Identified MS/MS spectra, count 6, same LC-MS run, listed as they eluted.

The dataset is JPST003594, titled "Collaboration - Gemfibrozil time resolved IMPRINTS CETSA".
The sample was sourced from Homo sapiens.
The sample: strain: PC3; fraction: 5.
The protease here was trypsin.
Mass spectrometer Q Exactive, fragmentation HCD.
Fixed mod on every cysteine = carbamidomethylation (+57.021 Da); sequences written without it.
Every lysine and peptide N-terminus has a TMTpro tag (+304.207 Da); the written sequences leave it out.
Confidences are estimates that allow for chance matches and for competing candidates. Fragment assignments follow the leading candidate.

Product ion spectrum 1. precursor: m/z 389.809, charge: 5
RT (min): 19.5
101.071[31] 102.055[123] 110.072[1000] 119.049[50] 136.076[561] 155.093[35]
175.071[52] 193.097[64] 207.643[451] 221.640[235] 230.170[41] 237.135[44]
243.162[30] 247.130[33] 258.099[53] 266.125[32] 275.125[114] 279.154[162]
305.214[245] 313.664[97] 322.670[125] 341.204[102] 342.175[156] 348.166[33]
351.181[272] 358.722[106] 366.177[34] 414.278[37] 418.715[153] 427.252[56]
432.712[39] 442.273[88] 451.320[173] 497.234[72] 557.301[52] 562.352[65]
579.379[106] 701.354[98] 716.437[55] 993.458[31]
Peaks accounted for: 451.320 is y1+ +K, 579.379 is y2+ +Q, 716.437 is y3+ +H, 358.722 is y3++, 427.252 is y4++ +H, 442.273 is b1+ +H, 221.640 is b1++, 557.301 is b2+ +D, 279.154 is b2++, 322.670 is b3++ +S, 701.354 is b4+ +G, 351.181 is b4++, 432.712 is b5++ +Y, 993.458 is b6+ +E, 497.234 is b6++, 562.352 is y2-NH3+, 313.664 is b3-H2O++, 342.175 is b4-H2O++, 414.278 is a1+, 237.135 is int. VH, 247.130 is int. HH-CO, 266.125 is int. HQ, 275.125 is int. HH, 348.166 is int. EVH-H2O, 366.177 is int. EVH, 101.071 is Q immonium, 102.055 is E immonium, 110.072 is H immonium, 136.076 is Y immonium, 305.214 is whole tag
Shortlist:
  HDSGYEVHHQK	0.99

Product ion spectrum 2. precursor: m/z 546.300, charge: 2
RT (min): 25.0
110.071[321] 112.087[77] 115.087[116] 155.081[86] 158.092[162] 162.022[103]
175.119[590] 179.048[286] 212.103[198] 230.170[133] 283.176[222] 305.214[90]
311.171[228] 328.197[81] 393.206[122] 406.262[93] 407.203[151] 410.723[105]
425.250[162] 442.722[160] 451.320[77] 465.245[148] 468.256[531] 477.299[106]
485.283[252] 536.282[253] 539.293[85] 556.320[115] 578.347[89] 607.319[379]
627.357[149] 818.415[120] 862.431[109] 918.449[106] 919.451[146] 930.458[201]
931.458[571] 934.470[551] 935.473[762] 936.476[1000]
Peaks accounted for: 175.119 is y1+ +R, 485.283 is y5+, 556.320 is y6+ +A, 627.357 is y7+ +A, 465.245 is b1+ +C, 536.282 is b2+ +A, 607.319 is b3+ +A, 818.415 is b6+ +PGG, 158.092 is y1-NH3+, 468.256 is y5-NH3+, 539.293 is y6-NH3+, 212.103 is int. PGG, 311.171 is int. PGGV, 112.087 is R-NH3 immonium, 305.214 is whole tag
Shortlist:
  CAAPGGVR	0.99

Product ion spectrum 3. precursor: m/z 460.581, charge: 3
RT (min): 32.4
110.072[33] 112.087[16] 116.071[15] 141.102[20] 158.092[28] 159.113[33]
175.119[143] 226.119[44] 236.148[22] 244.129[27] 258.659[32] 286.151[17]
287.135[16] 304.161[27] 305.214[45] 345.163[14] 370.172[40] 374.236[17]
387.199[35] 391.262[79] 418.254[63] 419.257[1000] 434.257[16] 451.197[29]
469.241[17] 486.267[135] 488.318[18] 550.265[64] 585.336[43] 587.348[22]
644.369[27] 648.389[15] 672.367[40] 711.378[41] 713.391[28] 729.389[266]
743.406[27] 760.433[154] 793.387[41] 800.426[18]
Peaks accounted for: 175.119 is y1+ +R, 304.161 is y2+ +E, 451.197 is y3+ +M(+15.99), 550.265 is y4+ +V, 793.387 is y7+ +GSV, 419.257 is b1+ +N, 587.348 is b3+ +PA, 644.369 is b4+ +G, 158.092 is y1-NH3+, 286.151 is y2-H2O+, 287.135 is y2-NH3+, 387.199 is y3-CH4SO+, 486.267 is y4-CH4SO+, 585.336 is y5-CH4SO+, 672.367 is y6-CH4SO+, 729.389 is y7-CH4SO+, 800.426 is y8-CH4SO+, 713.391 is b5-H2O+, 391.262 is a1+, 488.318 is a2+, 226.119 is int. PAG, 244.129 is int. GSV, 112.087 is R-NH3 immonium, 305.214 is whole tag
Shortlist:
  NPAGSVVM(+15.99)ER	0.99

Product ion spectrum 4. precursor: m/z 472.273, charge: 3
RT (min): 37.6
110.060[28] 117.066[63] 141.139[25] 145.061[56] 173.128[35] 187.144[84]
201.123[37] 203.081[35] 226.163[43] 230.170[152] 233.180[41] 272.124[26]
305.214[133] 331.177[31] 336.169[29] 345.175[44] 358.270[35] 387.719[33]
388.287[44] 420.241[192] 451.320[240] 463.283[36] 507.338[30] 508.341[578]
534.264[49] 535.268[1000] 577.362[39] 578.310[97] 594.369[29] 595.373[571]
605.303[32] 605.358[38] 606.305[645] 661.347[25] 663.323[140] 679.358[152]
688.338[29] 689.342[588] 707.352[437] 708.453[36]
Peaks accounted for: 451.320 is y1+ +K, 226.163 is y1++, 508.341 is y2+ +G, 595.373 is y3+ +S, 708.453 is y4+ +L, 420.241 is b1+ +D, 535.268 is b2+ +D, 606.305 is b3+ +A, 707.352 is b4+ +T, 577.362 is y3-H2O+, 689.342 is b4-H2O+, 578.310 is a3+, 679.358 is a4+, 117.066 is int. SG-CO, 145.061 is int. SG, 173.128 is int. LS-CO, 201.123 is int. LS, 305.214 is whole tag
Shortlist:
  DDATLSGK	0.99

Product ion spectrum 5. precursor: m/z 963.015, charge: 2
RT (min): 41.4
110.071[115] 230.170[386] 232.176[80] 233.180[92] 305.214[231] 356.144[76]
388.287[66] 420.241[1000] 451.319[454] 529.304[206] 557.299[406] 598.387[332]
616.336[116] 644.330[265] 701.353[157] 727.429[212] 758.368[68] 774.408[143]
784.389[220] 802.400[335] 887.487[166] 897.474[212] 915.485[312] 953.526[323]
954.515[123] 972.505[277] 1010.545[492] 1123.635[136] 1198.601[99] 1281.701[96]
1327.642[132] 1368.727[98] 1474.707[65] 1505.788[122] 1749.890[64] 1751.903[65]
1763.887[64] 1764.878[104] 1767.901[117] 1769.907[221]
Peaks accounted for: 451.319 is y1+ +K, 598.387 is y2+ +F, 727.429 is y3+ +E, 953.526 is y5+ +PE, 1010.545 is y6+ +G, 1123.635 is y7+ +L, 1281.701 is y9+ +GT, 1368.727 is y10+ +S, 1505.788 is y11+ +H, 420.241 is b1+ +D, 557.299 is b2+ +H, 644.330 is b3+ +S, 701.353 is b4+ +G, 802.400 is b5+ +T, 915.485 is b6+ +L, 972.505 is b7+ +G, 1198.601 is b9+ +PE, 1327.642 is b10+ +E, 1474.707 is b11+ +F, 784.389 is b5-H2O+, 897.474 is b6-H2O+, 529.304 is a2+, 616.336 is a3+, 774.408 is a5+, 887.487 is a6+, 356.144 is int. PEE, 110.071 is H immonium, 305.214 is whole tag
Shortlist:
  DHSGTLGPEEFK	0.99

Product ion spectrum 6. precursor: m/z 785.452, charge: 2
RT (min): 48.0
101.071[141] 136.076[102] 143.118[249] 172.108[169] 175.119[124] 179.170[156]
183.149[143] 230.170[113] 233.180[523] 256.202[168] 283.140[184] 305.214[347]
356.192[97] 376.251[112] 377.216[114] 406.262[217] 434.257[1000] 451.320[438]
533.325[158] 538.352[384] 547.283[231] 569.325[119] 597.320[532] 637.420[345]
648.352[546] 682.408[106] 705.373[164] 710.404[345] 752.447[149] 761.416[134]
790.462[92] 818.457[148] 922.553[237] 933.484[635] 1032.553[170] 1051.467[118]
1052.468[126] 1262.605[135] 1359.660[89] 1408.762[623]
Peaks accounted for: 451.320 is y1+ +K, 538.352 is y2+ +S, 637.420 is y3+ +V, 752.447 is y4+ +D, 922.553 is y6+ +GL, 434.257 is b1+ +E, 533.325 is b2+ +V, 648.352 is b3+ +D, 705.373 is b4+ +G, 818.457 is b5+ +L, 933.484 is b6+ +D, 1032.553 is b7+ +V, 406.262 is a1+, 790.462 is a5+, 305.214 is whole tag
Shortlist:
  EVDGLDVSK	0.99